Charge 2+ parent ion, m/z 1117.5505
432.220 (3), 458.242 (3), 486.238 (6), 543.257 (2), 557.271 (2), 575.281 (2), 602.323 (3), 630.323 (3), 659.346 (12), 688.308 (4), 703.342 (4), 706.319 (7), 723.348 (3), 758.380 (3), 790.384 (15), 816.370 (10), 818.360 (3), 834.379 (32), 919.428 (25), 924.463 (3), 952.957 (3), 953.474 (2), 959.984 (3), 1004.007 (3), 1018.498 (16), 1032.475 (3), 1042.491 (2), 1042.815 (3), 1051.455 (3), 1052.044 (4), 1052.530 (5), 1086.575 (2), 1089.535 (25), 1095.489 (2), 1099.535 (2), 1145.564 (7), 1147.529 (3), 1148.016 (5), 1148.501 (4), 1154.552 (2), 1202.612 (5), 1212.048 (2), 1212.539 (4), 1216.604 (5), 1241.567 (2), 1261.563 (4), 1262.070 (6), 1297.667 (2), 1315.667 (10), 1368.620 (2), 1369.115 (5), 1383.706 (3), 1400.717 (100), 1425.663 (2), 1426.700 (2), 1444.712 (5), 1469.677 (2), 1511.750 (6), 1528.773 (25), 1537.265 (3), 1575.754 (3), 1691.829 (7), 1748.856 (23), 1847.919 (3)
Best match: MPSAVGYQPTLAVEMGGLQER
Match probability: 99%
Modified residues: none | Formula: C96H156N26O31S2 | Mass error: -0.3 ppm | Explained intensity: 80% | Bonds covered: 14 of 20 | Stretches of unproven order: M1-S3, P9-T10, G17-L18, Q19-R21
Assigned peaks: 432.220 -> y3, 602.323 -> y5, 659.346 -> y6, 790.384 -> y7, 919.428 -> y8, 1018.498 -> y9, 1089.535 -> y10, 1202.612 -> y11, 1400.717 -> y13, 1528.773 -> y14, 1691.829 -> y15, 1748.856 -> y16, 1847.919 -> y17, 924.463 -> y17^2, 959.984 -> y18^2, 486.238 -> b5, 543.257 -> b6, 706.319 -> b7, 834.379 -> b8, 1032.475 -> b10, 1145.564 -> b11, 1216.604 -> b12, 1315.667 -> b13, 1444.712 -> b14, 1575.754 -> b15, 1383.706 -> y13-NH3, 1511.750 -> y14-NH3, 688.308 -> b7-H2O, 816.370 -> b8-H2O, 1297.667 -> b13-H2O, 1426.700 -> b14-H2O, 458.242 -> a5, 575.281 -> int. PSAVGY

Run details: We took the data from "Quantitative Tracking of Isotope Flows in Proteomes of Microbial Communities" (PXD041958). Sample details: organism: acid mine drainage microbial community; material: biofilm; time: time point 0; setting: laboratory bioreactor, 40 °C, aerobic. Proteolysis: trypsin. The measurements used LTQ Orbitrap Velos as the mass spectrometer and CID for fragmentation.